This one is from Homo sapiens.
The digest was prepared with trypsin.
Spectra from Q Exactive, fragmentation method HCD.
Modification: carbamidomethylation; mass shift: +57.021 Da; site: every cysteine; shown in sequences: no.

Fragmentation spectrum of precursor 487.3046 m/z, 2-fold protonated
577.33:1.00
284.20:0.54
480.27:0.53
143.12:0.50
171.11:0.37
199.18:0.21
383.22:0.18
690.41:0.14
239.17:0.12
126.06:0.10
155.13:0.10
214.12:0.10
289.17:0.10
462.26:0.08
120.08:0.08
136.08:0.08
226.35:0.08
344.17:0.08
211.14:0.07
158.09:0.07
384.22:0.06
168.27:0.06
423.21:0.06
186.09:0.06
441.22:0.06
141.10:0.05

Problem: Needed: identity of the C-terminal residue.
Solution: Lysine, symbol K.

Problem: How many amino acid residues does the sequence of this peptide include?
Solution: It has 9 residues.

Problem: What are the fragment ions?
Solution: {"155.13": "y1", "383.22": "y3", "480.27": "y4", "577.33": "y5", "289.17": "y5^2", "690.41": "y6", "171.11": "b2", "284.20": "b3", "462.26": "y4-H2O", "143.12": "a2", "211.14": "LP internal", "423.21": "PPPM internal"}

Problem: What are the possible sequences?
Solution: GLLLPPPMK[Label:13C(6)15N(2)] - 0.99